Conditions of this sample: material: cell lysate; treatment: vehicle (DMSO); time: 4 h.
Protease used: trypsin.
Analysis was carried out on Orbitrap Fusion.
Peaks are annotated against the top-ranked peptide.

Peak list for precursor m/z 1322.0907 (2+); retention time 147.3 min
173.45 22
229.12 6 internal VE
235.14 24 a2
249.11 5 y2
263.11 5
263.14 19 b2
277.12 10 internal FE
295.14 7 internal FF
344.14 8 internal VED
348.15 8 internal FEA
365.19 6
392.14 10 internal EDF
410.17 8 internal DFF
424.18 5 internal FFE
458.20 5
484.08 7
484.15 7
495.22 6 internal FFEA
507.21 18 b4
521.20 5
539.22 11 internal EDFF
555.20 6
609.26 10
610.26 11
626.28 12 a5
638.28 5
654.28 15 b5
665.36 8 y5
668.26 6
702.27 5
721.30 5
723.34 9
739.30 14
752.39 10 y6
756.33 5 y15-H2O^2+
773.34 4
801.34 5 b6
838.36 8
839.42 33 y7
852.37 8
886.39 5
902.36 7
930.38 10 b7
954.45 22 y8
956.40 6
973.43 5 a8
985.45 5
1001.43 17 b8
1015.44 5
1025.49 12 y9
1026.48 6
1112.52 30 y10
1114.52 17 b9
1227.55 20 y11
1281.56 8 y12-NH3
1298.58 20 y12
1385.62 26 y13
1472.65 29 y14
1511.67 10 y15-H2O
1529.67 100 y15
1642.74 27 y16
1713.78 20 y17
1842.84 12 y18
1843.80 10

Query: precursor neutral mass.
2642.167 Da, from (m/z − 1.00728) × 2.

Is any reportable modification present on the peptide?
No reportable modification.

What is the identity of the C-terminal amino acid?
Glutamate, E.

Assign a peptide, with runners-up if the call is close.
- YVEDFFEALGSSADSADSSRFLTE [very strong]

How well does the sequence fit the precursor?
The theoretical value, m/z 1322.0903, yields a relative error of +0.3 ppm.

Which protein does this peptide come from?
Extracellular solute-binding protein (ABID13_003562, A0AA41FKY5, Enterocloster citroniae), residues 375 to 398 (shared; other genes: 1).

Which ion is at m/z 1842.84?
It is y18 at m/z 1842.84: the last 18 residues (EALGSSADSADSSRFLTE), charge 1+.

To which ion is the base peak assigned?
What appears at m/z 1529.67 is y15, namely the last 15 residues (GSSADSADSSRFLTE), charge 1+.